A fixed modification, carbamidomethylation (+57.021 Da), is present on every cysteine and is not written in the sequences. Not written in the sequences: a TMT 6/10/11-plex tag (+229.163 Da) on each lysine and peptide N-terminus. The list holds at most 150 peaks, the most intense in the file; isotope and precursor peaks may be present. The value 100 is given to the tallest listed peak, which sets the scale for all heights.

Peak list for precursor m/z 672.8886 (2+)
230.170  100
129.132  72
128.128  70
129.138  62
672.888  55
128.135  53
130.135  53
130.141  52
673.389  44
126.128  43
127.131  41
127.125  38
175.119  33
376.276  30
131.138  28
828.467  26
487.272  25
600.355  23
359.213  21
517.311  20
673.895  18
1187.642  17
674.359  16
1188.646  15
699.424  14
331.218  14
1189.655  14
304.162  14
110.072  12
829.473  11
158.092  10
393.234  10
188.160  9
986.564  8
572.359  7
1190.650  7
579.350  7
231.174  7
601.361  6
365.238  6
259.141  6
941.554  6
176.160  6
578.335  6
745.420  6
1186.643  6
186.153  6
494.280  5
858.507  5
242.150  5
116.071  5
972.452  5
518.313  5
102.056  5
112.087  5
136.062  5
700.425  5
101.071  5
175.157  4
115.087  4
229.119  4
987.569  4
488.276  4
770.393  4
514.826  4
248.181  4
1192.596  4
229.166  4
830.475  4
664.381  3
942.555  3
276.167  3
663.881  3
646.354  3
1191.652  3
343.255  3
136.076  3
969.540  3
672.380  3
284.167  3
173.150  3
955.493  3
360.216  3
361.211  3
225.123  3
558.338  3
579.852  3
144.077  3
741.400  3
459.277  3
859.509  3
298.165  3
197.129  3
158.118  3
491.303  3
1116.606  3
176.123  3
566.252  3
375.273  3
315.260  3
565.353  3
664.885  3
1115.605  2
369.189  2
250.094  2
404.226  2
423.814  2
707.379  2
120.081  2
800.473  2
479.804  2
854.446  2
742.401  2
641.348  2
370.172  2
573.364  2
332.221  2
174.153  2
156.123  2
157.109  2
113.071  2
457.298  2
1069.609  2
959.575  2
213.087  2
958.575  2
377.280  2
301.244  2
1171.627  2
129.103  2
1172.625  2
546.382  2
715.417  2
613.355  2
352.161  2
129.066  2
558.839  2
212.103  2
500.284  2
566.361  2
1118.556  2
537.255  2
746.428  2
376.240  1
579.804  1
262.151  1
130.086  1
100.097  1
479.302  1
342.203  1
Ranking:
  EQIVELQTR, probability 0.99
Modified residues: only the fixed ones | Chemical formula: C55[13C]4H102N15[15N]O19 | Matched intensity: 74% | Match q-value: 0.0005 | Protein: RB1-inducible coiled-coil protein 1 (Rb1cc1, Q9ESK9) | Location: 1170-1178 | Taxon: Mus musculus | Observed mass: 1343.763 Da | Residues whose order the peaks leave open: none
Assigned peaks: 175.12 (y1+), 276.17 (y2+), 404.23 (y3+), 517.31 (y4+), 646.35 (y5+), 745.42 (y6+), 858.51 (y7+), 986.56 (y8+), 359.21 (b1+), 487.27 (b2+), 600.36 (b3+), 699.42 (b4+), 828.47 (b5+), 941.55 (b6+), 1069.61 (b7+), 157.11 (y1-H2O+), 158.09 (y1-NH3+), 259.14 (y2-NH3+), 500.28 (y4-NH3+), 969.54 (y8-NH3+), 331.22 (a1+), 459.28 (a2+), 572.36 (a3+), 800.47 (a5+), 663.88 (precursor-H2O++), 664.38 (precursor-NH3++), 672.89 (precursor++), 342.20 (internal IVE), 101.07 (immonium Q), 102.06 (immonium E), 112.09 (immonium R-NH3), 230.17 (tag ion), 126.13 (reporter ion), 127.13 (reporter ion), 127.13 (reporter ion), 128.13 (reporter ion), 128.14 (reporter ion), 129.13 (reporter ion), 129.14 (reporter ion), 130.14 (reporter ion), 130.14 (reporter ion), 131.14 (reporter ion), 176.12 (y1+ M+1), 231.17 (tag ion M+1), 332.22 (a1+ M+1), 360.22 (b1+ M+1), 488.28 (b2+ M+1), 518.31 (y4+ M+1), 573.36 (a3+ M+1), 601.36 (b3+ M+1), 664.89 (precursor-NH3++ M+1), 673.39 (precursor++ M+1), 673.90 (precursor++ M+2), 700.43 (b4+ M+1), 746.43 (y6+ M+1), 829.47 (b5+ M+1), 830.48 (b5+ M+2), 859.51 (y7+ M+1), 942.56 (b6+ M+1), 987.57 (y8+ M+1)

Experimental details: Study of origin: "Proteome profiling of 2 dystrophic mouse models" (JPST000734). The analysed material came from Mus musculus. Sample conditions: strain: C57BL/6 background; material: tibialis anterior muscle; health: mixed: healthy and Duchenne muscular dystrophy models; multiplexed genotypes: wild type, mdx, mdx52 (3 mice each); fraction: IEF fraction 45. Proteolysis was carried out with trypsin. Instrument: Q Exactive; fragmentation: HCD.